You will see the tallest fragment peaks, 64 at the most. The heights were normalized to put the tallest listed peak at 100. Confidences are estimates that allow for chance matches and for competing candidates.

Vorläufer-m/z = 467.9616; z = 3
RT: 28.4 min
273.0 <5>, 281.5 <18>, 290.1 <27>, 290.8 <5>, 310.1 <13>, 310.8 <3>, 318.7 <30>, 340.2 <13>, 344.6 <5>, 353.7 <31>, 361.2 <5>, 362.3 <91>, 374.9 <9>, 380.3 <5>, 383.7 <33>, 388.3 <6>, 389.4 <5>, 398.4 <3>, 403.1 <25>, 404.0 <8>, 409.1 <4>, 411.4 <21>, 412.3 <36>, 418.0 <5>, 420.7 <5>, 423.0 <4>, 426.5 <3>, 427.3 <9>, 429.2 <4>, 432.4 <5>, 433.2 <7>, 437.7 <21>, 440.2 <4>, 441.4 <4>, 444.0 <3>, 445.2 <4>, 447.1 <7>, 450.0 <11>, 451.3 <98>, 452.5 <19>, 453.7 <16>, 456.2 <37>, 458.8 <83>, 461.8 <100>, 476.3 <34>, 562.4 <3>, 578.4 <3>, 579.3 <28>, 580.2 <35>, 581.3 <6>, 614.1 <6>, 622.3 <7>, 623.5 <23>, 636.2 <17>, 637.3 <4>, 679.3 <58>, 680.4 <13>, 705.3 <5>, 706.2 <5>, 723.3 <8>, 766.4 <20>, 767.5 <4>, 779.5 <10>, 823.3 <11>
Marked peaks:
mz,ion
451.3,y1
579.3,y2
290.1,y2^2+
636.2,y3
318.7,y3^2+
723.3,y4
362.3,y4^2+
580.2,b2
679.3,b3
340.2,b3^2+
766.4,b4
383.7,b4^2+
823.3,b5
412.3,b5^2+
476.3,b6^2+
433.2,y1-18
705.3,y4-18
374.9,b4-18^2+
461.8,p-18^3+
581.3,b2 M+1
637.3,y3 M+1
680.4,b3 M+1
767.5,b4 M+1
Best match: K[TMTpro]FVSGQK[TMTpro] (0.70)
Measured neutral mass: 1400.863 Da

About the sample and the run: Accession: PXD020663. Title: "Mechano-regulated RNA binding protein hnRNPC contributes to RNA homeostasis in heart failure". Biological source: Homo sapiens. The digesting enzyme was trypsin. Fragmentation was carried out by CID, with Orbitrap Fusion Lumos as the instrument. MS2 resolution: low (0.5 m/z tolerance).